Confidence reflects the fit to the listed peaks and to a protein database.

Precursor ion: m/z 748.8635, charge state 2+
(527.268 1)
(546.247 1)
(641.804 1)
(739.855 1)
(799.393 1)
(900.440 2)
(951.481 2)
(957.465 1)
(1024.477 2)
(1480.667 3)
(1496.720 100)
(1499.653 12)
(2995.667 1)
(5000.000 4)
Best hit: TC(+57.02)AGRPGSLGYETK
Certainty: 0.60
Peak labels: y9 at 951.48, b5 at 546.25, b9 at 900.44, b10 at 957.47, precursor-H2O^2 at 739.86, precursor at 1496.72

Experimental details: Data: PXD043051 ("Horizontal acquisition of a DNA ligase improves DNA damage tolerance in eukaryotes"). Taxon: Adineta vaga. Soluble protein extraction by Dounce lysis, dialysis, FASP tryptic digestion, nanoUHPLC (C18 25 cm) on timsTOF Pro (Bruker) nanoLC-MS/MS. The sample: material: whole animal soluble protein extract. Digestion was done with trypsin. Spectra were acquired on timsTOF Pro.